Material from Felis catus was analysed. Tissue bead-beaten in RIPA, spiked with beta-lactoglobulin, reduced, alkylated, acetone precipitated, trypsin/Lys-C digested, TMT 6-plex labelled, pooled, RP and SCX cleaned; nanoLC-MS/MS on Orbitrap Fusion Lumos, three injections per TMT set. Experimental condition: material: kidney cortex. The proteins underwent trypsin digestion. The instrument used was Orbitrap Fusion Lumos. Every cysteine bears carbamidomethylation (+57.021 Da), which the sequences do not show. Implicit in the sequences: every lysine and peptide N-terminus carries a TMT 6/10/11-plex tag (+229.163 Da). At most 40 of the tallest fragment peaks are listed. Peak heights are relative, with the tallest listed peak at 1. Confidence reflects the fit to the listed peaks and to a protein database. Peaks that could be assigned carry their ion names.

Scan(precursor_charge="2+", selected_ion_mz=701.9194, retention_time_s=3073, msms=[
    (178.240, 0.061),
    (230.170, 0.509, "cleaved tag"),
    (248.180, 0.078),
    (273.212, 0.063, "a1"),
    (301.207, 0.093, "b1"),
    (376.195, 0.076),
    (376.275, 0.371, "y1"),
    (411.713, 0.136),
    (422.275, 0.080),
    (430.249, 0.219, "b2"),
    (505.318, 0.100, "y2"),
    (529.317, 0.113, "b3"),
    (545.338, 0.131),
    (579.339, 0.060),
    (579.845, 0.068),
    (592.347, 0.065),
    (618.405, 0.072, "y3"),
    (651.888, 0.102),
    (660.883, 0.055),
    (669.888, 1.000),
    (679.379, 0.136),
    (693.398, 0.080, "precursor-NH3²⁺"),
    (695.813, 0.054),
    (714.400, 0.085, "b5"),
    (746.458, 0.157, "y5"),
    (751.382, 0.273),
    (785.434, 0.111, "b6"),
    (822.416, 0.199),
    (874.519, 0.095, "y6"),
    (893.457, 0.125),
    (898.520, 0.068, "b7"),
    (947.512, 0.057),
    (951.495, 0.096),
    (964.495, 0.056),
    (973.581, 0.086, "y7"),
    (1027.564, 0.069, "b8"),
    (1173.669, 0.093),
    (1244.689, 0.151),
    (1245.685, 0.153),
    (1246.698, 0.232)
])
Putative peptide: AEVQGALEK [very high]
PTMs: only the fixed ones
Theoretical neutral mass: 1401.8233 Da
Precursor mass error: +0.7 ppm
Intensity explained: 39%
Bonds covered: 8 of 8
Protein match: C4a anaphylatoxin (A0ABI7YU38)
Position in protein: 422-430
Protein's organism: Felis catus
Order not fixed by the main ion series: none